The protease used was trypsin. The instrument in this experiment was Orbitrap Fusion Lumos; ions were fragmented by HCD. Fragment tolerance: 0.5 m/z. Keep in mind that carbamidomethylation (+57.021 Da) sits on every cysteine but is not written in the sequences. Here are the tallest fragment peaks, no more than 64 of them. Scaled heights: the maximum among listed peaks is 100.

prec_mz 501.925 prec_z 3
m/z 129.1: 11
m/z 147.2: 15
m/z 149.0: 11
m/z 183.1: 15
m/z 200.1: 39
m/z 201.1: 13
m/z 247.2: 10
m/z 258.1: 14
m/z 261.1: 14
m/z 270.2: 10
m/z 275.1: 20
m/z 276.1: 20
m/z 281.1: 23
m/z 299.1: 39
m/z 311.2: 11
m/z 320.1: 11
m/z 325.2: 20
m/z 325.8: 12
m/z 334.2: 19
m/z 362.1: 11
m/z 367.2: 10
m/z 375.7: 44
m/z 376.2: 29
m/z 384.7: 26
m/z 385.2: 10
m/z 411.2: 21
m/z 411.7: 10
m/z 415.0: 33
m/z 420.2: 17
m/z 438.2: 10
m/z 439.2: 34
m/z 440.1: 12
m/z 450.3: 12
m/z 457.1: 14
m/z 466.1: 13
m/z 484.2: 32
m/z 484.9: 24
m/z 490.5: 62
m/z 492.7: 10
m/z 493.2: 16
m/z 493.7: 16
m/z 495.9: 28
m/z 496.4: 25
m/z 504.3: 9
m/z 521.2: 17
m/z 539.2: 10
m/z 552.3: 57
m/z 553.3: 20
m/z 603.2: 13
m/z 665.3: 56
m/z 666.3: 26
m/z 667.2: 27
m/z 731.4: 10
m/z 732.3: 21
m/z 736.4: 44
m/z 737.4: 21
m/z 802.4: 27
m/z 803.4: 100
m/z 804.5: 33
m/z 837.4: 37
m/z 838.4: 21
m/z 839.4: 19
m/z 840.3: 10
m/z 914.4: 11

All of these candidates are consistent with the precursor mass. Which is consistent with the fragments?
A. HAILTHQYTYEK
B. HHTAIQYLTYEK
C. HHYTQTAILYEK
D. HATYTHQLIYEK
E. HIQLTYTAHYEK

Candidate C, HHYTQTAILYEK. Matched b and y ions: 5 for A, 7 for B, 16 for C, 8 for D and 4 for E.

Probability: 99%
Matched peaks:
m/z 147.2: y1
m/z 247.2: a2
m/z 258.1: y2-18
m/z 270.2: b4^2
m/z 275.1: b2
m/z 276.1: y2
m/z 334.2: b5^2
m/z 375.7: b6-18^2
m/z 384.7: b6^2
m/z 420.2: b7^2 or b3-18
m/z 438.2: b3
m/z 439.2: y3
m/z 440.1: y3+i
m/z 495.9: p-18^3
m/z 521.2: b4-18
m/z 539.2: b4
m/z 552.3: y4
m/z 553.3: y4+i
m/z 665.3: y5
m/z 666.3: y5+i
m/z 667.2: b5
m/z 736.4: y6
m/z 737.4: y6+i
m/z 837.4: y7
m/z 838.4: y7+i